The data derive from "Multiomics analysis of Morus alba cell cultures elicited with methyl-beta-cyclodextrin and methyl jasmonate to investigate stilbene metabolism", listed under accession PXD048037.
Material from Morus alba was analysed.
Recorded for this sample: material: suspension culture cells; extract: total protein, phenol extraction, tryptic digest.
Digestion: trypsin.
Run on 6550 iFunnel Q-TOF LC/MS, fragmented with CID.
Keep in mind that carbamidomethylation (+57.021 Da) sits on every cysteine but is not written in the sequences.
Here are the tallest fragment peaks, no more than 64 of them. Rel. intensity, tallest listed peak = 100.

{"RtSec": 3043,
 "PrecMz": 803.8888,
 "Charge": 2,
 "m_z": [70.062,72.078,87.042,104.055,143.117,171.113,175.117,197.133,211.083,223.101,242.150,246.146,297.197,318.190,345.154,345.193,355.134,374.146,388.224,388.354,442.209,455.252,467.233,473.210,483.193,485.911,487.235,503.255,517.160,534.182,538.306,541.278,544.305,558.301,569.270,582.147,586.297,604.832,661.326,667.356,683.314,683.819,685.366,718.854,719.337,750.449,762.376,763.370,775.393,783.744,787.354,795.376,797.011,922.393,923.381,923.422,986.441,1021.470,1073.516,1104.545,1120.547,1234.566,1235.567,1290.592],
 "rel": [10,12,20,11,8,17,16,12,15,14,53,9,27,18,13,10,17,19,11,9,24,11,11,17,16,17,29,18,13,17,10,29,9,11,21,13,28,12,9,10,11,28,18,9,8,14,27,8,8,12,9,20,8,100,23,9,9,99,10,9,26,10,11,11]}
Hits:
#1 IGAMNVVCTSADAAAR (99%)
Monoisotopic mass: 1605.7603 Da
Precursor error: +1.7 ppm
Explained intensity: 52%
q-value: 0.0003
Precursor neutral mass: 1605.763 Da
Residues the ladder does not order: I1-G2, S10-A11
Fragment assignments:
ion	m/z
y1	175.117
y4	388.224
y5	503.255
y7	661.326
y8	762.376
y9	922.393
y10	1021.470
y11	1120.547
y12	1234.566
y13(2+)	683.314
b2	171.113
b3	242.150
b5	487.235
b6	586.297
b7	685.366
b13	1290.592
b6-17	569.270
b7-18	667.356
a2	143.117
parent-17(2+)	795.376
GAMN internal	374.146
imm(V)	72.078
imm(M)	104.055
y12 M+1	1235.567